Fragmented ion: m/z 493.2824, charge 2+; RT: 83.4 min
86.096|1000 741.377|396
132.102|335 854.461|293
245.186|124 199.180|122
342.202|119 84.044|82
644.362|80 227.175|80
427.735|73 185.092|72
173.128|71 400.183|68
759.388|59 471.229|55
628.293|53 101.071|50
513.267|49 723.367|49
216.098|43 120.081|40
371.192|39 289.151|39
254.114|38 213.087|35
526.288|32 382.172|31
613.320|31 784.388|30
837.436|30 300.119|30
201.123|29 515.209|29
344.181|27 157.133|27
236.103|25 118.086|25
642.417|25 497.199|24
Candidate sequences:
1. ILDPSSQLL | fairly high, 95%
Molecular formula: C44H76N10O15
Share of listed intensity explained: 82%
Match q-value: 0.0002
From protein: Erythropoietin receptor (EPOR, P19235)
Neutral mass: 984.550 Da
Residues whose order the peaks leave open: P4-S5
Assigned peaks:
ion	m/z
immonium L/I	86.10
b7+	741.38
y1+	132.10
b8+	854.46
y2+	245.19
a2+	199.18
b3+	342.20
immonium Q-NH3	84.04
y6+	644.36
b2+	227.18
internal PS	185.09
internal PSSQ	400.18
y7+	759.39
immonium Q	101.07
internal PSSQL	513.27
b7-H2O+	723.37
internal SQ	216.10
internal DP	213.09
b5+	526.29
b6+	613.32
b8-NH3+	837.44
internal DPS	300.12

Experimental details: Sample origin: Homo sapiens. The sample: run type: fraction series; strain: SK-N-MC expressing HLA-A*02:01; material: cells; health: Ewing sarcoma; treatment: interferon gamma; dose: 100 IU/mL; time: 24 h; extract: HLA class I peptides (bb7.2 immunoprecipitation); fraction: 2. The workflow contained no protease digestion step. Instrument: Orbitrap Fusion; fragmentation: HCD.